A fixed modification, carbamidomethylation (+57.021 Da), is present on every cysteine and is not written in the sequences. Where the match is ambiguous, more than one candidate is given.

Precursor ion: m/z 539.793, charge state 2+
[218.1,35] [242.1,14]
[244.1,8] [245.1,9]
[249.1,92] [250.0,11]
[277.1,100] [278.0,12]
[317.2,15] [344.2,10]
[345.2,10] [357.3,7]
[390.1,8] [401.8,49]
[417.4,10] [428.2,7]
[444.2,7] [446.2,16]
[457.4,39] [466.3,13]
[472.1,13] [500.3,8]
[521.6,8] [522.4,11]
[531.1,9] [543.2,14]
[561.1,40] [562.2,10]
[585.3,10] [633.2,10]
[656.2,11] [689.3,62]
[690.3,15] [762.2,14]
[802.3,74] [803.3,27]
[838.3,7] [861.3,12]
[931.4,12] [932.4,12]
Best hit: FEIKDEVAK
Estimated probability: 99%
Next best: n/a
Molecular formula: C49H79N11O16
Backbone bonds with an ion: 8 of 8
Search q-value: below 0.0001
Protein match: 3-isopropylmalate dehydratase large subunit (leuC, P80858)
Location: 72-80
Organism: Bacillus subtilis
Observed mass: 1077.571 Da
Peak identities: 218.1 y2; 317.2 y3; 446.2 y4; 561.1 y5; 689.3 y6; 345.2 y6^2; 802.3 y7; 401.8 y7^2; 931.4 y8; 466.3 y8^2; 277.1 b2; 390.1 b3; 633.2 b5; 762.2 b6; 861.3 b7; 932.4 b8; 428.2 y4-H2O; 543.2 y5-H2O; 500.3 b4-H2O; 249.1 a2; 562.2 y5 iso1; 690.3 y6 iso1; 803.3 y7 iso1

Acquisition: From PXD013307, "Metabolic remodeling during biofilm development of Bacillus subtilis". The sample was sourced from Bacillus subtilis subsp. subtilis NCIB 3610 = ATCC 6051 = DSM 10. Sample details: strain: NCIB 3610; material: pellicle biofilm cells; time: 32 h. The digesting enzyme was trypsin. Fragmentation = HCD. Fragment m/z values are accurate only to about 0.5.